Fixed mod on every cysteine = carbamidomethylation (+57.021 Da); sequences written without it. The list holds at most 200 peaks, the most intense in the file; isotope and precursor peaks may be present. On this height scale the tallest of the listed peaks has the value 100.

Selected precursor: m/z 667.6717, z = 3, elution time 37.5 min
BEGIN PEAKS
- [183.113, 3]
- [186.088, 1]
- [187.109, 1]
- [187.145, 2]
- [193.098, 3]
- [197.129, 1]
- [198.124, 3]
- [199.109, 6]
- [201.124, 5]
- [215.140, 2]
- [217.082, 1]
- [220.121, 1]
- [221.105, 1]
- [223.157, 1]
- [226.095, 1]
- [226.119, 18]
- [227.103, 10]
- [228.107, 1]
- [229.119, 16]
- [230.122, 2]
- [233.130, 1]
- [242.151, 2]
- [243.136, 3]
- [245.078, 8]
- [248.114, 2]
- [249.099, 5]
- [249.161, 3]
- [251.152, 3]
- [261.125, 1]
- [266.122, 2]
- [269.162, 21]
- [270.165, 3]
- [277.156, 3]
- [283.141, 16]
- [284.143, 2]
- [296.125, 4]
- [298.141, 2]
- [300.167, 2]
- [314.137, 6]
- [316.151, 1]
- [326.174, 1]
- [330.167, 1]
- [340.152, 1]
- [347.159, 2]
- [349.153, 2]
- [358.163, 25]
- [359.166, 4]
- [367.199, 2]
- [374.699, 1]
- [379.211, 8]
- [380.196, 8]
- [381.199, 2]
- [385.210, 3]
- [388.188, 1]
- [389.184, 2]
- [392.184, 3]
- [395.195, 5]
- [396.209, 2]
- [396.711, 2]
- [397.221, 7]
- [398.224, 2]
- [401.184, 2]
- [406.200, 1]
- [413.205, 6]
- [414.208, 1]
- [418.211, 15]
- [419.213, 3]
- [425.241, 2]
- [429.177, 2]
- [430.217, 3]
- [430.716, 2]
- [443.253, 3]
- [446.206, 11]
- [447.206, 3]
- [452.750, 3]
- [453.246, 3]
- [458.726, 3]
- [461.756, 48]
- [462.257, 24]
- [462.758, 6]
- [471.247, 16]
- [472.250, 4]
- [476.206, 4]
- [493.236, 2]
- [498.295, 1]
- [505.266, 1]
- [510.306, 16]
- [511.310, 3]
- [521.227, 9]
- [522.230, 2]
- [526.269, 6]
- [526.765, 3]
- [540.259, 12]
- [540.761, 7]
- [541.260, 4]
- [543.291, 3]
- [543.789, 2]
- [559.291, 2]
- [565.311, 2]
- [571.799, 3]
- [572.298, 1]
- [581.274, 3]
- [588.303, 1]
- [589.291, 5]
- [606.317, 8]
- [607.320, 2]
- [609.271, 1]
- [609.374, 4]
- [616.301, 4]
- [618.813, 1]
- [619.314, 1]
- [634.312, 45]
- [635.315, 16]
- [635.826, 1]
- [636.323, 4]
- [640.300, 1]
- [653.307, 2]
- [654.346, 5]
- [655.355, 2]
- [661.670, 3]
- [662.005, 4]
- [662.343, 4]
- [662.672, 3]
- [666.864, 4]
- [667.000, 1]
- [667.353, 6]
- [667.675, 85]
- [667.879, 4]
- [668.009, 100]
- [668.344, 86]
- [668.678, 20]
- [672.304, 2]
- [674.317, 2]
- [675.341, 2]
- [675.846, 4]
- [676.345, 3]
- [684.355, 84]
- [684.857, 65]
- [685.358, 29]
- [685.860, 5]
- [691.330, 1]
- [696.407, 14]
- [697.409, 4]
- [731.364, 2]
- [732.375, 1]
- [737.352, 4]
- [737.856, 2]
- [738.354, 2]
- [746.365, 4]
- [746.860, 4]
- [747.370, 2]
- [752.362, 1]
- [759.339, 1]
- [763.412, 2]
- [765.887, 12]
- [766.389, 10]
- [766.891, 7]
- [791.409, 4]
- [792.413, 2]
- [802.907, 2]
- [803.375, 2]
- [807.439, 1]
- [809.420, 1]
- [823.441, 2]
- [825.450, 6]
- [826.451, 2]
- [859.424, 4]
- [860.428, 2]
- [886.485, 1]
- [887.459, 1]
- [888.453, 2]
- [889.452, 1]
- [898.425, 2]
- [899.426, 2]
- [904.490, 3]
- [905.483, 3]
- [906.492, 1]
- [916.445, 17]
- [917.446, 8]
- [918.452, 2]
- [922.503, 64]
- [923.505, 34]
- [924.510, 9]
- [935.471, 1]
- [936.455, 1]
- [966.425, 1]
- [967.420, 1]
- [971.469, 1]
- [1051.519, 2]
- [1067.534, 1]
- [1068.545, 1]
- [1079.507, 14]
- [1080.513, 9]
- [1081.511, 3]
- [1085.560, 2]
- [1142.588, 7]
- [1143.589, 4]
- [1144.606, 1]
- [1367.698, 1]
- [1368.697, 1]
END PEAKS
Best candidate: LDELYPQGYPESVIQHL (confident, 99%)
Modifications: none | Molecular formula: C92H137N21O29 | Monoisotopic mass: 1999.9891 Da | Share of listed intensity explained: 85% | Backbone bonds with an ion: 14 of 16 | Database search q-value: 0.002 | Protein match: Mesothelin (MSLN, Q13421) | Residues: 356-372 | Taxon: Homo sapiens | Measured neutral mass: 1999.993 Da | Order not shown by the fragments: L1-D2, H16-L17
Fragment matches:
ion	m/z
int QG	186.088
int SV	187.109
int PQ-CO	198.124
int PE-CO	199.109
a(2)+	201.124
int EL-CO	215.140
int ES	217.082
int PQ	226.119
int PE	227.103
int PE iso1	228.107
b(2)+	229.119
b(2)+ iso1	230.122
int YP-CO	233.130
int IQ	242.151
int EL	243.136
int DE	245.078
int LY-CO	249.161
y(2)-H2O+	251.152
int YP	261.125
y(2)+	269.162
y(2)+ iso1	270.165
int LY	277.156
int PQG	283.141
int PQG iso1	284.143
int PES-H2O	296.125
int ESV-H2O	298.141
int PES	314.137
int ESV	316.151
a(3)+	330.167
b(3)-H2O+	340.152
int QGY	349.153
b(3)+	358.163
b(3)+ iso1	359.166
y(3)-H2O+	379.211
y(3)-NH3+	380.196
y(3)-NH3+ iso1	381.199
int ELY-H2O	388.188
int YPQ	389.184
y(3)+	397.221
y(3)+ iso1	398.224
int ELY	406.200
int PESV	413.205
int PESV iso1	414.208
a(4)+	443.253
int YPQG	446.206
int YPQG iso1	447.206
y(8)-H2O++	452.750
y(8)-NH3++	453.246
y(8)++	461.756
y(8)++ iso1	462.257
y(8)++ iso2	462.758
b(4)+	471.247
b(4)+ iso1	472.250
y(4)+	510.306
y(4)+ iso1	511.310
int DELY	521.227
int DELY iso1	522.230
y(9)++	543.291
y(9)++ iso1	543.789
y(10)++	571.799
y(10)++ iso1	572.298
a(5)+	606.317
a(5)+ iso1	607.320
y(5)+	609.374
b(5)-H2O+	616.301
b(5)+	634.312
b(5)+ iso1	635.315
y(11)++	635.826
b(5)+ iso2	636.323
int PESVIQ	654.346
int PESVIQ iso1	655.355
precursor-H2O+++	661.670
precursor-H2O+++ iso1	662.005
precursor-H2O+++ iso2	662.343
precursor-H2O+++ iso3	662.672
precursor+++	667.675
precursor+++ iso1	668.009
precursor+++ iso2	668.344
precursor+++ iso3	668.678
int PQGYPE	672.304
y(12)-NH3++	675.846
y(12)-NH3++ iso1	676.345
y(12)++	684.355
y(12)++ iso1	684.857
y(12)++ iso2	685.358
y(12)++ iso3	685.860
y(6)+	696.407
y(6)+ iso1	697.409
b(6)+	731.364
y(13)++	765.887
y(13)++ iso1	766.389
y(13)++ iso2	766.891
y(7)-H2O+	807.439
y(7)+	825.450
y(7)+ iso1	826.451
b(7)+	859.424
b(7)+ iso1	860.428
a(8)+	888.453
a(8)+ iso1	889.452
y(8)-H2O+	904.490
y(8)-NH3+	905.483
y(8)-NH3+ iso1	906.492
b(8)+	916.445
b(8)+ iso1	917.446
b(8)+ iso2	918.452
y(8)+	922.503
y(8)+ iso1	923.505
y(8)+ iso2	924.510
a(9)+	1051.519
b(9)+	1079.507
b(9)+ iso1	1080.513
b(9)+ iso2	1081.511
y(9)+	1085.560
y(10)+	1142.588
y(10)+ iso1	1143.589
y(12)+	1367.698
y(12)+ iso1	1368.697

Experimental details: Sample from Homo sapiens. Sample conditions: material: ascites fluid; extract: anti-mesothelin immunoaffinity purified shed mesothelin, trypsin digest; fraction: fraction 3. Digestion of the proteins employed trypsin. Run on Orbitrap Fusion.